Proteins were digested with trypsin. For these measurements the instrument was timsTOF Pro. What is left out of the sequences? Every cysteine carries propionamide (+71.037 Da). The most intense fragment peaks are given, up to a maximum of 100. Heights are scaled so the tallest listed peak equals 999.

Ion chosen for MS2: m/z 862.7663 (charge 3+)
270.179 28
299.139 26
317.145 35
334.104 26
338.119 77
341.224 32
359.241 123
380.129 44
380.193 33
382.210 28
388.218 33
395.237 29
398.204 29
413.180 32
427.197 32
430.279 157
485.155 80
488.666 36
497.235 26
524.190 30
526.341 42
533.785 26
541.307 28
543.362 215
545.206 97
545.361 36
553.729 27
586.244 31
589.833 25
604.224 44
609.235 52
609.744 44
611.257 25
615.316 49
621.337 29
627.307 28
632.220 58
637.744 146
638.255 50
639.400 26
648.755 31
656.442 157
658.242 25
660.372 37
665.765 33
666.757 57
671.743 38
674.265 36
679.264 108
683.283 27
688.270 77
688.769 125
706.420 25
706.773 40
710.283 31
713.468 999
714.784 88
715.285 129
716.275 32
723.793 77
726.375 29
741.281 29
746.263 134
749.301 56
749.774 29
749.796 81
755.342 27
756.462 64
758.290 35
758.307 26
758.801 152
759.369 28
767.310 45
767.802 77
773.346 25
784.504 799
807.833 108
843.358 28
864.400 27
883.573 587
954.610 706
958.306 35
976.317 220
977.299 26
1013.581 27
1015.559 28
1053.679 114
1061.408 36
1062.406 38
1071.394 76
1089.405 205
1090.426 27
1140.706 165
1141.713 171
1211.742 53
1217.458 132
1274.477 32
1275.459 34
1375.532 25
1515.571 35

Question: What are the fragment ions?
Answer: 359.24 = y3; 430.28 = y4; 543.36 = y5; 656.44 = y6; 713.47 = y7; 784.50 = y8; 883.57 = y9; 954.61 = y10; 1053.68 = y11; 1140.71 = y12; 1211.74 = y13; 338.12 = b2; 485.16 = b3; 632.22 = b4; 746.26 = b5; 976.32 = b7; 1089.41 = b8; 1217.46 = b9; 1274.48 = b10; 1375.53 = b11; 958.31 = b7-H2O; 1071.39 = b8-H2O; 604.22 = a4; 1061.41 = a8; 317.15 = GTAS internal; 1062.41 = a8+i; 1141.71 = y12+i

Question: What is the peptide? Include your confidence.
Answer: YCM[Oxidation]FNDDIQGTASVAVAGILAALR
Probability: 0.99
Not ruled out: n/a